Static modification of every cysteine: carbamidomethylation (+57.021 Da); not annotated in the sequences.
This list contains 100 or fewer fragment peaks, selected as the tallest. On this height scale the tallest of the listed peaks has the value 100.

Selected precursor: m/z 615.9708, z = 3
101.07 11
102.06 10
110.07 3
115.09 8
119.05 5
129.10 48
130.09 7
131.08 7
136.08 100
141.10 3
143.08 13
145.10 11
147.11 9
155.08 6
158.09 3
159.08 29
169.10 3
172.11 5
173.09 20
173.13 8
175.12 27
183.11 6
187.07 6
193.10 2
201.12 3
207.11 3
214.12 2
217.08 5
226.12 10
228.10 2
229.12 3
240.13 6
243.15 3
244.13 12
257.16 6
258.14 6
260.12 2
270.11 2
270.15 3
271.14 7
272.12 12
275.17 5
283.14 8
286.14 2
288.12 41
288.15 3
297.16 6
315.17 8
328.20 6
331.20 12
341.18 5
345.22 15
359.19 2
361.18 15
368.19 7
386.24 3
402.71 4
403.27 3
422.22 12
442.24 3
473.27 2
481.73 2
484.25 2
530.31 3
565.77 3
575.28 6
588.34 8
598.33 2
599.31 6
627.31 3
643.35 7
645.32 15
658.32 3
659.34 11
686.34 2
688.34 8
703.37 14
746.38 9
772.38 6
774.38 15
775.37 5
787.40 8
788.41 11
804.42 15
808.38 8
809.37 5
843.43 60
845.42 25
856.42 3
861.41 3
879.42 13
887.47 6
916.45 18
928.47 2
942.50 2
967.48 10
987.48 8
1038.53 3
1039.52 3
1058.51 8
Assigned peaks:
101.07 Q immonium
129.10 y1-18
130.09 y1-17
136.08 Y immonium
147.11 y1
226.12 internal GSV-18
244.13 internal GSV
257.16 y2-18
258.14 y2-17
270.11 internal TDA-18
270.15 b3-17
272.12 internal VDG
275.17 y2
286.14 b6-17(2+)
288.12 internal TDA
386.24 y3-17
402.71 y7(2+)
403.27 y3
442.24 internal ANKQ
473.27 b5
484.25 y8(2+)
588.34 y5
627.31 b7-18
645.32 b7
686.34 y6-17
703.37 y6
787.40 y7-17
804.42 y7
808.38 b8
861.41 b9-18
879.42 b9
967.48 y8
1038.53 y9
1039.52 y9+i
Match: KTGSVDGYAYTDANKQK - 99%
Modified residues: none
Molecular formula: C79H124N22O29
Monoisotopic mass: 1844.8905 Da
Backbone bonds with an ion: 10 of 16
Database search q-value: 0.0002
Protein: Cytochrome c (cyc-1, P00048)
Taxon: Neurospora crassa
Order not shown by the fragments: K1-V5, D6-G7, A13-N14

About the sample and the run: Taxon: Neurospora crassa. Conditions of this sample: strain: FGSC 2489; genotype: wild type; medium: Vogel's salts, pre-grown on 2% sucrose; treatment: glucomannodextrins; dose: 2 mM; time: 2 minute. For digestion, trypsin was used. Mass spectrometer: Q Exactive.